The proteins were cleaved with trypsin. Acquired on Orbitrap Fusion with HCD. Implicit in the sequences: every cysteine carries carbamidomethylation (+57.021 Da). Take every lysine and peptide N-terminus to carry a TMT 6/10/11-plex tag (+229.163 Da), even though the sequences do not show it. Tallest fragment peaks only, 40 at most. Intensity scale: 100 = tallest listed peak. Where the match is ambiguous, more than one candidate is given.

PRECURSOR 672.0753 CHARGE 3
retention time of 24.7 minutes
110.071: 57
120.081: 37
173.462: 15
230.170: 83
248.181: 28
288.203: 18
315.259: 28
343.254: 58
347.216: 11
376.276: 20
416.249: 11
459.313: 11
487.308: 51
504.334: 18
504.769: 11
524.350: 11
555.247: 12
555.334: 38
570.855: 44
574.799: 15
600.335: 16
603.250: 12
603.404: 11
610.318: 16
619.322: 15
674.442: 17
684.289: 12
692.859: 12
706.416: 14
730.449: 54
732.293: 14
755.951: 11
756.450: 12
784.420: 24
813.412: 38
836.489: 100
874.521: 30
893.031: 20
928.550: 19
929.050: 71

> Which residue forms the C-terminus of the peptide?
Lysine, symbol K.

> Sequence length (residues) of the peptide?
It has 12 residues.

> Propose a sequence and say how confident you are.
{"LPDLKDAEAVQK": "very strong"}

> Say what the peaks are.
836.489 is y(11)++; 230.170 is tag ion; 343.254 is b(1); 730.449 is y(9)++; 487.308 is y(2)-NH3; 570.855 is b(6)++; 555.334 is b(3); 874.521 is y(6); 315.259 is a(1); 376.276 is y(1); 504.334 is y(2); 674.442 is y(4); 706.416 is b(9)++; 756.450 is b(10)++ isotope; 755.951 is b(10)++; 603.404 is y(3)

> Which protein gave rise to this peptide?
Mitochondrial import receptor subunit TOM20 homolog (TOMM20, Q15388), residues 57 to 68.